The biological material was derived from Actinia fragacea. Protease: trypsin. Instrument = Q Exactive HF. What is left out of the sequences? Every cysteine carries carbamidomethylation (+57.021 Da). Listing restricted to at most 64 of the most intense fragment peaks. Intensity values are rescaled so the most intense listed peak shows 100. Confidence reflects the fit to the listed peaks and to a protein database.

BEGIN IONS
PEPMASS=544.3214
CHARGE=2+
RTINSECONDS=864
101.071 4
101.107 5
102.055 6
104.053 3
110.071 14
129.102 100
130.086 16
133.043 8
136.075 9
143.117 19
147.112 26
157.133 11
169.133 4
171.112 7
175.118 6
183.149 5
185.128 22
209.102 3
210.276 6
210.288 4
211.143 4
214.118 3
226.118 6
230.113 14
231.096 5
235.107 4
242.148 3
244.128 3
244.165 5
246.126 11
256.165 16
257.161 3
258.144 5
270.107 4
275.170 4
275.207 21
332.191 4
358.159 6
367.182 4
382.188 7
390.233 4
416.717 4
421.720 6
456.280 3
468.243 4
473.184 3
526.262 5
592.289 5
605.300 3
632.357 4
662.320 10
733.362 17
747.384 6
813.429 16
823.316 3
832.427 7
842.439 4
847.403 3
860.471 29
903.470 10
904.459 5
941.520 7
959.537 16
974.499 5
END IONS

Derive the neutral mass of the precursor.
Take the m/z, subtract 1.00728, multiply what remains by 2, and you get 1086.628 Da.

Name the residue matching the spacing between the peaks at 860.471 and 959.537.
The gap comes to 99.066. The residue that fits is valine (V), residue mass 99.068.

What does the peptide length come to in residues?
It has 9 residues.

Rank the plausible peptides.
KVLDEIDKK
Match probability: 99%

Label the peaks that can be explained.
y_1-H2O (129.102), y_7 (860.471), y_1 (147.112), y_2 (275.207), y_1-NH3 (130.086), y_8 (959.537), b_7 (813.429), b_8 (941.520), y_6 (747.384), int(LDE) (358.159), immonium E (102.055), a_1 (101.107), y_5 (632.357), y_3 (390.233), b_2-NH3 (211.143), int(DEID) (473.184), b_4 (456.280)

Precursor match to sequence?
Referenced to the computed m/z of 544.3215, the error is -0.2 ppm.

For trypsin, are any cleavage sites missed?
2, namely after K1 and K8.